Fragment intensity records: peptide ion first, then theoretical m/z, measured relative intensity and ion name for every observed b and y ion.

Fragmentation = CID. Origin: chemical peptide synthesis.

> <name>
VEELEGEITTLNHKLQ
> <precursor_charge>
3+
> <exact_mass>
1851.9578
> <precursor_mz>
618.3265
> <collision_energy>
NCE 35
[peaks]
- (229.118) 13 = b2
- (260.160) 1 = y2
- (263.161) 1 = y4^2+
- (320.182) 1 = y5^2+
- (358.161) 6 = b3
- (376.724) 1 = y6^2+
- (388.255) 1 = y3
- (427.248) 1 = y7^2+
- (471.245) 3 = b4
- (477.772) 2 = y8^2+
- (525.314) 4 = y4
- (534.314) 3 = y9^2+
- (598.835) 3 = y10^2+
- (600.288) 5 = b5
- (627.346) 14 = y11^2+
- (639.357) 2 = y5
- (657.309) 1 = b6
- (691.867) 32 = y12^2+
- (733.362) 1 = b13^2+
- (748.409) 39 = y13^2+
- (752.441) 1 = y6
- (786.352) 1 = b7
- (797.410) 3 = b14^2+
- (812.931) 100 = y14^2+
- (853.489) 2 = y7
- (853.952) 8 = b15^2+
- (877.452) 28 = y15^2+
- (899.436) 1 = b8
- (954.537) 1 = y8
- (1000.483) 1 = b9
- (1067.621) 1 = y9
- (1101.531) 1 = b10
- (1196.663) 1 = y10
- (1253.685) 1 = y11
- (1328.658) 1 = b12
- (1382.727) 1 = y12
- (1465.717) 1 = b13
$$$$

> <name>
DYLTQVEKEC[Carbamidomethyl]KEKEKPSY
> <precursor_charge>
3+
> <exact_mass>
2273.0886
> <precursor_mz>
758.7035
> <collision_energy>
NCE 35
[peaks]
- (269.113) 3 = y2
- (279.098) 22 = b2
- (312.155) 1 = y5^2+
- (366.166) 32 = y3
- (376.203) 1 = y6^2+
- (392.182) 10 = b3
- (440.724) 1 = y7^2+
- (489.251) 1 = b8^2+
- (493.229) 9 = b4
- (494.261) 20 = y4
- (504.772) 3 = y8^2+
- (553.772) 2 = b9^2+
- (584.787) 21 = y9^2+
- (621.288) 5 = b5
- (623.304) 17 = y5
- (633.787) 2 = b10^2+
- (649.308) 8 = y10^2+
- (697.835) 2 = b11^2+
- (713.356) 36 = y11^2+
- (720.356) 33 = b6
- (751.398) 3 = y6
- (762.356) 6 = b12^2+
- (777.877) 20 = y12^2+
- (826.403) 9 = b13^2+
- (827.411) 84 = y13^2+
- (849.399) 5 = b7
- (880.441) 20 = y7
- (890.925) 10 = b14^2+
- (891.441) 64 = y14^2+
- (954.972) 84 = b15^2+
- (977.494) 2 = b8
- (998.506) 100 = y16^2+
- (1003.499) 8 = b16^2+
- (1008.536) 6 = y8
- (1047.015) 4 = b17^2+
- (1106.536) 15 = b9
- (1168.567) 5 = y9
- (1266.567) 4 = b10
- (1297.609) 3 = y10
- (1394.662) 2 = b11
- (1425.704) 2 = y11
- (1523.705) 1 = b12
- (1554.747) 1 = y12
- (1651.800) 1 = b13
- (1653.815) 1 = y13
- (1780.842) 1 = b14
- (1781.874) 1 = y14
$$$$

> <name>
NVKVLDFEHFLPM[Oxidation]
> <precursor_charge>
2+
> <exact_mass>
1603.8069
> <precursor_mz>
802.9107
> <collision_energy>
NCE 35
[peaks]
- (263.106) 34 = y2
- (335.200) 1 = b6^2+
- (342.214) 1 = b3
- (376.190) 5 = y3
- (408.734) 1 = b7^2+
- (441.282) 6 = b4
- (473.256) 1 = b8^2+
- (523.258) 1 = y4
- (526.231) 1 = y8^2+
- (541.785) 2 = b9^2+
- (554.366) 5 = b5
- (615.319) 5 = b10^2+
- (632.308) 1 = y10^2+
- (660.317) 7 = y5
- (669.393) 17 = b6
- (671.861) 7 = b11^2+
- (696.355) 11 = y11^2+
- (720.388) 11 = b12^2+
- (745.889) 1 = y12^2+
- (789.360) 5 = y6
- (816.461) 3 = b7
- (936.428) 14 = y7
- (945.504) 5 = b8
- (1051.455) 9 = y8
- (1082.563) 5 = b9
- (1164.539) 9 = y9
- (1229.631) 10 = b10
- (1263.608) 7 = y10
- (1342.715) 100 = b11
- (1391.703) 2 = y11
- (1439.768) 1 = b12
$$$$

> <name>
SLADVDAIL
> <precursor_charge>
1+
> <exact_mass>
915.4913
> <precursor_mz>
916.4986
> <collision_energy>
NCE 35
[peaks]
- (272.160) 1 = b3
- (387.187) 1 = b4
- (431.250) 1 = y4
- (486.256) 6 = b5
- (530.318) 1 = y5
- (601.283) 5 = b6
- (645.345) 1 = y6
- (672.320) 27 = b7
- (716.383) 1 = y7
- (785.404) 100 = b8
$$$$

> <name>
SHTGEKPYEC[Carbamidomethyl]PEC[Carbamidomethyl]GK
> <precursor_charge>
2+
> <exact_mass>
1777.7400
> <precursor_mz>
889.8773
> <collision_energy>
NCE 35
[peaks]
- (326.146) 6 = b3
- (364.165) 18 = y3
- (369.182) 1 = b7^2+
- (383.167) 3 = b4
- (493.208) 2 = y4
- (512.210) 24 = b5
- (521.702) 1 = y8^2+
- (570.228) 1 = y9^2+
- (590.260) 28 = y5
- (634.276) 1 = y10^2+
- (640.305) 22 = b6
- (643.777) 1 = b11^2+
- (708.298) 1 = b12^2+
- (727.308) 3 = y12^2+
- (737.358) 4 = b7
- (750.291) 28 = y6
- (777.832) 27 = y13^2+
- (788.314) 5 = b13^2+
- (816.825) 8 = b14^2+
- (846.361) 7 = y14^2+
- (879.333) 10 = y7
- (900.421) 3 = b8
- (1029.464) 27 = b9
- (1042.397) 4 = y8
- (1139.450) 100 = y9
- (1189.494) 34 = b10
- (1267.545) 26 = y10
- (1286.547) 1 = b11
- (1396.587) 2 = y11
- (1415.590) 10 = b12
- (1453.609) 23 = y12
- (1554.656) 12 = y13
- (1575.620) 3 = b13
$$$$

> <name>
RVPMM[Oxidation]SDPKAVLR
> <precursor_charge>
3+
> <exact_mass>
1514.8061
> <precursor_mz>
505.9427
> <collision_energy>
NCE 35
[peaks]
- (175.119) 2 = y1
- (177.118) 1 = b3^2+
- (194.139) 1 = y3^2+
- (256.177) 1 = b2
- (288.203) 1 = y2
- (293.705) 2 = y5^2+
- (316.156) 1 = b5^2+
- (342.232) 100 = y6^2+
- (353.230) 1 = b3
- (359.672) 1 = b6^2+
- (387.271) 2 = y3
- (399.745) 1 = y7^2+
- (417.186) 1 = b7^2+
- (443.261) 1 = y8^2+
- (458.309) 22 = y4
- (484.270) 2 = b4
- (516.779) 1 = y9^2+
- (529.760) 1 = b9^2+
- (565.278) 1 = b10^2+
- (582.299) 1 = y10^2+
- (586.404) 6 = y5
- (614.812) 1 = b11^2+
- (630.826) 1 = y11^2+
- (631.305) 1 = b5
- (671.354) 1 = b12^2+
- (680.360) 1 = y12^2+
- (683.456) 2 = y6
- (718.337) 1 = b6
- (798.483) 1 = y7
- (833.364) 39 = b7
- (885.515) 1 = y8
- (930.417) 1 = b8
- (1032.551) 1 = y9
- (1058.512) 1 = b9
- (1129.549) 1 = b10
- (1260.644) 1 = y11
$$$$

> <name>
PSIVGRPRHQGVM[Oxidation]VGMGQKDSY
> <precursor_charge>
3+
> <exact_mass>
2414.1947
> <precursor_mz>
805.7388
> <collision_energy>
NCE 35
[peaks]
- (269.113) 1 = y2
- (298.176) 1 = b3
- (305.687) 1 = b6^2+
- (349.161) 1 = y6^2+
- (354.214) 1 = b7^2+
- (384.140) 1 = y3
- (397.245) 1 = b4
- (432.264) 3 = b8^2+
- (443.192) 1 = y8^2+
- (500.794) 3 = b9^2+
- (512.235) 9 = y4
- (564.823) 3 = b10^2+
- (566.244) 1 = y10^2+
- (593.334) 4 = b11^2+
- (610.367) 4 = b6
- (640.294) 1 = y5
- (642.868) 7 = b12^2+
- (644.289) 1 = y12^2+
- (697.315) 6 = y6
- (708.318) 15 = y13^2+
- (716.385) 100 = b13^2+
- (765.920) 4 = b14^2+
- (794.430) 4 = b15^2+
- (828.356) 12 = y7
- (859.951) 13 = b16^2+
- (863.521) 2 = b8
- (885.377) 1 = y8
- (888.461) 11 = b17^2+
- (903.425) 12 = y16^2+
- (952.491) 47 = b18^2+
- (981.475) 1 = y17^2+
- (984.445) 8 = y9
- (1000.580) 4 = b9
- (1009.986) 5 = y18^2+
- (1016.538) 3 = b19^2+
- (1059.520) 5 = y19^2+
- (1116.062) 4 = y20^2+
- (1128.638) 3 = b10
- (1131.481) 2 = y10
- (1159.578) 4 = y21^2+
- (1185.660) 1 = b11
- (1230.549) 1 = y11
- (1287.571) 1 = y12
- (1415.629) 1 = y13
- (1552.688) 1 = y14
$$$$

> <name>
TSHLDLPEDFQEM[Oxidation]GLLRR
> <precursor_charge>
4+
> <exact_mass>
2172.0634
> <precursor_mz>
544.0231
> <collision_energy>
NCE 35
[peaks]
- (166.114) 1 = y2^2+
- (175.119) 1 = y1
- (186.468) 1 = y4^3+
- (189.087) 1 = b2
- (222.656) 1 = y3^2+
- (254.487) 1 = y6^3+
- (277.632) 1 = b5^2+
- (307.708) 1 = y5^2+
- (326.146) 5 = b3
- (331.220) 1 = y2
- (334.174) 6 = b6^2+
- (340.187) 2 = y8^3+
- (381.226) 4 = y6^2+
- (382.701) 9 = b7^2+
- (389.210) 7 = y9^3+
- (427.552) 7 = y10^3+
- (439.230) 2 = b4
- (444.304) 1 = y3
- (445.747) 10 = y7^2+
- (447.222) 12 = b8^2+
- (470.566) 2 = y11^3+
- (502.917) 100 = y12^3+
- (504.735) 10 = b9^2+
- (509.777) 14 = y8^2+
- (554.257) 6 = b5
- (557.388) 1 = y4
- (578.269) 4 = b10^2+
- (578.954) 3 = y14^3+
- (583.311) 16 = y9^2+
- (614.410) 1 = y5
- (616.649) 2 = y15^3+
- (640.824) 44 = y10^2+
- (642.299) 7 = b11^2+
- (662.335) 2 = y16^3+
- (667.341) 36 = b6
- (691.346) 2 = y17^3+
- (705.346) 27 = y11^2+
- (753.872) 31 = y12^2+
- (761.445) 1 = y6
- (764.394) 1 = b7
- (780.338) 1 = b13^2+
- (808.849) 1 = b14^2+
- (810.414) 1 = y13^2+
- (865.391) 1 = b15^2+
- (890.488) 1 = y7
- (893.436) 2 = b8
- (924.470) 1 = y15^2+
- (1008.463) 2 = b9
- (1155.532) 1 = b10
$$$$

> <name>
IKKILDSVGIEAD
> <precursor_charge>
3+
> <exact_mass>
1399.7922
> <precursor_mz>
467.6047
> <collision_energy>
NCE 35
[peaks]
- (134.045) 3 = y1
- (205.082) 9 = y2
- (242.186) 1 = b2
- (334.124) 5 = y3
- (356.242) 1 = b6^2+
- (370.281) 1 = b3
- (399.758) 4 = b7^2+
- (447.209) 2 = y4
- (449.292) 24 = b8^2+
- (477.803) 1 = b9^2+
- (483.365) 1 = b4
- (504.230) 1 = y5
- (534.345) 16 = b10^2+
- (596.449) 1 = b5
- (598.866) 100 = b11^2+
- (603.298) 1 = y6
- (634.385) 94 = b12^2+
- (644.361) 1 = y12^2+
- (690.330) 1 = y7
- (711.476) 1 = b6
- (805.357) 1 = y8
- (897.577) 1 = b8
- (954.598) 1 = b9
$$$$

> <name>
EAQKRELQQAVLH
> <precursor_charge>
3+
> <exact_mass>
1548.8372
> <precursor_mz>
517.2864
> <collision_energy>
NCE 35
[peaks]
- (156.077) 40 = y1
- (201.087) 2 = b2
- (220.137) 1 = y4^2+
- (229.124) 1 = b4^2+
- (269.161) 13 = y2
- (284.166) 2 = y5^2+
- (307.174) 1 = b5^2+
- (329.146) 3 = b3
- (368.229) 4 = y3
- (371.696) 3 = b6^2+
- (428.238) 9 = b7^2+
- (439.266) 17 = y4
- (457.241) 3 = b4
- (469.259) 5 = y8^2+
- (492.267) 10 = b8^2+
- (547.309) 22 = y9^2+
- (556.296) 5 = b9^2+
- (567.325) 12 = y5
- (591.815) 12 = b10^2+
- (611.357) 27 = y10^2+
- (613.342) 5 = b5
- (641.349) 44 = b11^2+
- (675.386) 36 = y11^2+
- (695.383) 3 = y6
- (697.891) 100 = b12^2+
- (710.905) 2 = y12^2+
- (742.384) 2 = b6
- (808.468) 3 = y7
- (855.468) 4 = b7
- (937.510) 2 = y8
- (983.527) 2 = b8
- (1093.611) 1 = y9
- (1111.585) 1 = b9
- (1182.623) 1 = b10
$$$$